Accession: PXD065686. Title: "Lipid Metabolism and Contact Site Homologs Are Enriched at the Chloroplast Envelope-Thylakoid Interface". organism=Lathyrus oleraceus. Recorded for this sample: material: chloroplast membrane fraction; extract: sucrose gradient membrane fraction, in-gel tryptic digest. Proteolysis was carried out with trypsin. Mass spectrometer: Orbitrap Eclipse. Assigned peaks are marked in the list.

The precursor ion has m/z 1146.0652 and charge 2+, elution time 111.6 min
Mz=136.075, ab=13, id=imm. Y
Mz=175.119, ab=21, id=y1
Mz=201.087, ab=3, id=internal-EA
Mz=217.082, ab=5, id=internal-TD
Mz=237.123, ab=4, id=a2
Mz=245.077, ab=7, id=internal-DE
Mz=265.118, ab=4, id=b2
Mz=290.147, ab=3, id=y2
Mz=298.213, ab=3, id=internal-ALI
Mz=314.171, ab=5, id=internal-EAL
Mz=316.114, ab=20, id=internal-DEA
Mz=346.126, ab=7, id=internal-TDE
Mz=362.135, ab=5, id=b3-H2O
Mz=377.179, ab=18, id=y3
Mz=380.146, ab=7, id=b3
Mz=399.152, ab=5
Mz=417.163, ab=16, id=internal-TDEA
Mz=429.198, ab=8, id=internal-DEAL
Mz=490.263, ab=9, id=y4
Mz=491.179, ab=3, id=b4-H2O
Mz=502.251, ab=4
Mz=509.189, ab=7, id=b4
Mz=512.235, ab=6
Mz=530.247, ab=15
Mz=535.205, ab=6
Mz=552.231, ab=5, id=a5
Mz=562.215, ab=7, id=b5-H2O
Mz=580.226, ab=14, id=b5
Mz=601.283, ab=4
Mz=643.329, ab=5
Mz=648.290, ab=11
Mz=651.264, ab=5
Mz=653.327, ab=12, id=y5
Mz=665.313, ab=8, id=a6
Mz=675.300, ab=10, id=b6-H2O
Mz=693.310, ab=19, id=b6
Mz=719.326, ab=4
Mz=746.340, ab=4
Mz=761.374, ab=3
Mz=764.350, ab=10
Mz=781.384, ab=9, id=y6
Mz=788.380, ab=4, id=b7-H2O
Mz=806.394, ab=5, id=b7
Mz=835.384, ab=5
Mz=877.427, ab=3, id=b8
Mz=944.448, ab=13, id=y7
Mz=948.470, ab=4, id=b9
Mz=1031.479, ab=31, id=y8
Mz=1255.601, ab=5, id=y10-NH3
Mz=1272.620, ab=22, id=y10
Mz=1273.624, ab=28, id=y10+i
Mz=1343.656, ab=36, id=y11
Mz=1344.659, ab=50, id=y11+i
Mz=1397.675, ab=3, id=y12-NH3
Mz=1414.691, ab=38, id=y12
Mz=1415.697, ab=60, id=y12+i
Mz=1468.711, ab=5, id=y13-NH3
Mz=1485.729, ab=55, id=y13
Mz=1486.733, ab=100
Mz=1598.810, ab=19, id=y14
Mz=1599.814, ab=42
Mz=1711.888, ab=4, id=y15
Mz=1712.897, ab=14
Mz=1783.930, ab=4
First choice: YTDEALIAAAQLSYQYISDR
Est. probability: 0.99
Not ruled out: none
Modified residues: none; Molecular formula: C102H155N25O35; Monoisotopic mass: 2290.1117 Da; Precursor mass error: +1.8 ppm; Share of listed intensity explained: 72%; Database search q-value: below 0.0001; Residues whose order the peaks leave open: Y1-T2, Q11-L12